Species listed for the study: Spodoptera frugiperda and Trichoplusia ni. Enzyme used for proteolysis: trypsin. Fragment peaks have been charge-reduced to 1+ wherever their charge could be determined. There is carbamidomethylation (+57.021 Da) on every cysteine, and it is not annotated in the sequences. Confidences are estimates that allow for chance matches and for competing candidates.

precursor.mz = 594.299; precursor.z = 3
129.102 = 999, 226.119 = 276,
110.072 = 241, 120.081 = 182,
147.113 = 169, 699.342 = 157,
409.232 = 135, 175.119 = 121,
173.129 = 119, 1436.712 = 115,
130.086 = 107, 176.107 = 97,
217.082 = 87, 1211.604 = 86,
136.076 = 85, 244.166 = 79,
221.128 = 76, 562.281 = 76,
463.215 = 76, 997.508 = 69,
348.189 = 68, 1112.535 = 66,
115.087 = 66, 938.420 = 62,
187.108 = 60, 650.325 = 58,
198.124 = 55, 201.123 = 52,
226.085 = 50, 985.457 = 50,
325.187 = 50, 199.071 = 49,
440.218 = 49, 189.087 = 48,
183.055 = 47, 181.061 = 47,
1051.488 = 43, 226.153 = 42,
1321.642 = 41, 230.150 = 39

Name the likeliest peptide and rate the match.
DTKPQVN[Deamidated]GGALHVDSNK
Reliability: almost certain

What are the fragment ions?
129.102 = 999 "y1-H2O", 226.119 = 276 "none",
110.072 = 241 "immonium H", 120.081 = 182 "none",
147.113 = 169 "y1", 699.342 = 157 "y6",
409.232 = 135 "none", 175.119 = 121 "none",
173.129 = 119 "none", 1436.712 = 115 "y14",
130.086 = 107 "y1-NH3", 176.107 = 97 "none",
217.082 = 87 "b2", 1211.604 = 86 "y12",
136.076 = 85 "none", 244.166 = 79 "none",
221.128 = 76 "none", 562.281 = 76 "y5",
463.215 = 76 "y4", 997.508 = 69 "y10",
348.189 = 68 "y3", 1112.535 = 66 "y11",
115.087 = 66 "none", 938.420 = 62 "none",
187.108 = 60 "none", 650.325 = 58 "none",
198.124 = 55 "none", 201.123 = 52 "none",
226.085 = 50 "none", 985.457 = 50 "none",
325.187 = 50 "int. PQV", 199.071 = 49 "b2-H2O",
440.218 = 49 "none", 189.087 = 48 "a2",
183.055 = 47 "none", 181.061 = 47 "none",
1051.488 = 43 "none", 226.153 = 42 "none",
1321.642 = 41 "y13-H2O", 230.150 = 39 "none"

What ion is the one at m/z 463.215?
The peak at m/z 463.215 belongs to y4, i.e. the last 4 residues (DSNK), charge 1+.

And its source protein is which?
Ankyrin-3 isoform X1 (LOC118280717, A0A9R0DXM4, Spodoptera frugiperda), residues 1442 to 1458; the same sequence is also encoded elsewhere (other genes: 1).